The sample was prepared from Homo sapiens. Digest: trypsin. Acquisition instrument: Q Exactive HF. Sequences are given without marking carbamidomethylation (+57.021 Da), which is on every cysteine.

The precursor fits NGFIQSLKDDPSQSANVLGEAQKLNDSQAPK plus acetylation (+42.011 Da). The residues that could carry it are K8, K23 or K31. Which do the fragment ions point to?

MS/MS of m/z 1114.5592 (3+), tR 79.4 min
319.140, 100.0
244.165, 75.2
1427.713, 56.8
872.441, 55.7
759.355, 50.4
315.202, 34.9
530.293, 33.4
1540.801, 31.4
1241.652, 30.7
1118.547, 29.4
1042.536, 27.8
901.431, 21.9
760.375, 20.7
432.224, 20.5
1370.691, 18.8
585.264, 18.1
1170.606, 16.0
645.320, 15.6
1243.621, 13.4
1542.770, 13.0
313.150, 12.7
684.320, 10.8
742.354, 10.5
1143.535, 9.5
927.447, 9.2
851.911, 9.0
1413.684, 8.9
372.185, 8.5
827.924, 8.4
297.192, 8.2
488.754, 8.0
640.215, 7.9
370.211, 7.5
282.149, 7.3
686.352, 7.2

The modified site is K23, giving NGFIQSLKDDPSQSANVLGEAQK[Acetyl]LNDSQAPK. The observation of y2 at 244.165, y3 at 315.202 and y8 at 872.441 is consistent with K23 and inconsistent with K31. The ion evidence from y11 at 1241.652, y13 at 1427.713 and y14 at 1540.801 matches a modified K23 and not a modification on K8.

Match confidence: 99%
Fragment assignments:
b3	319.140
y2	244.165
y13	1427.713
y8	872.441
y3	315.202
y5	530.293
y14	1540.801
y11	1241.652
b10	1118.547
b17++	901.431
b4	432.224
y12	1370.691
int PSQSAN	585.264
y10	1170.606
y6	645.320
int PSQ	313.150
b16++	851.911
int SANV	372.185
y3-H2O	297.192
int AQK[Acetyl]	370.211